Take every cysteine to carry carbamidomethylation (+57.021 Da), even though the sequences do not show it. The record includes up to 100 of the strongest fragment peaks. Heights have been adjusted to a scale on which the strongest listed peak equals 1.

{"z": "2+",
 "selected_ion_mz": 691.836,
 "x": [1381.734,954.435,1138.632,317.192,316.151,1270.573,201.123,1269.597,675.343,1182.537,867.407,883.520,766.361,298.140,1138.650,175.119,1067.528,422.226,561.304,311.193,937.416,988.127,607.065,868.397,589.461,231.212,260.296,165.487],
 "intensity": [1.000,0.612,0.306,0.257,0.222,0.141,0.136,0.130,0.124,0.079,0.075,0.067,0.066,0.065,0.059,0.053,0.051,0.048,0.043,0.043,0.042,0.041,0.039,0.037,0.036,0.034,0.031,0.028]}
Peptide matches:
* ISDISTNTETSSK (prob. 99%)
Mods: none
Chemical formula: C55H95N15O26
Theoretical neutral mass: 1381.6573 Da
Intensity explained: 39%
Source protein: Dedicator of cytokinesis protein 1 isoform X1 (LOC113495489, A0A7E5VP45)
Location: 1728-1740
Organism: Trichoplusia ni
Ions assigned: b2 (201.12); b3-18 (298.14); b3 (316.15); y4 (422.23); y7 (766.36); y8 (867.41); y9-17 (937.42); y9 (954.44); y10 (1067.53); y11 (1182.54); y12 (1269.60)

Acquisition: Species listed for the study: Spodoptera frugiperda and Trichoplusia ni. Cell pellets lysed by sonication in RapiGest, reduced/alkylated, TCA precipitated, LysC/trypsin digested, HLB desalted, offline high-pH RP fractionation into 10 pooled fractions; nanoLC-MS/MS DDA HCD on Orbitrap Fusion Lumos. Sample details: strain: High Five; material: cells; extract: tryptic peptides, high pH reversed-phase prefractionated; method: MaxQuant Andromeda peak list, HCD FTMS. The peptides come from proteins digested with trypsin. Charge deconvolution was applied to those fragments whose charge was readable.